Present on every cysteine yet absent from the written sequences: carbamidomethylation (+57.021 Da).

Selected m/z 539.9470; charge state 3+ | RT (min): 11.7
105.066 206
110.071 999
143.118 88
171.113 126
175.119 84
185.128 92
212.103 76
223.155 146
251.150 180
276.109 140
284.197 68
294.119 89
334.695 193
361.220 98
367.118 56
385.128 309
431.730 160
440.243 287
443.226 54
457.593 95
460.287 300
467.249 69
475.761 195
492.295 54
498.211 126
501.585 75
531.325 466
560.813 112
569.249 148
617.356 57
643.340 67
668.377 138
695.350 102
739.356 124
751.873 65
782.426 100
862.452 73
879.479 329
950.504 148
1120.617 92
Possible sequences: {"SCHLAVAPNHAVVSR": 0.99}
Modified residues: only the fixed ones
Molecular formula: C68H112N24O20S
Precursor error: -0.8 ppm
Explained intensity: 84%
Bonds covered: 12 of 14
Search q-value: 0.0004
Peptide ends: one end was not made by the enzyme
Order not shown by the fragments: S1-C2, V13-S14
Annotated peaks:
175.119 y1+
361.220 y3+
460.287 y4+
531.325 y5+
668.377 y6+
334.695 y6++
782.426 y7+
879.479 y8+
440.243 y8++
475.761 y9++
1120.617 y11+
560.813 y11++
617.356 y12++
457.593 y13+++
385.128 b3+
498.211 b4+
569.249 b5+
739.356 b7+
862.452 y8-NH3+
431.730 y8-NH3++
467.249 y9-NH3++
367.118 b3-H2O+
143.118 int(AV-CO)
171.113 int(AV)
185.128 int(LA)
212.103 int(PN)
223.155 int(HL-CO)
251.150 int(HL)
284.197 int(LAV)
110.071 H immonium

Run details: The peptides come from proteins digested with trypsin. Instrument: Orbitrap Exploris 480.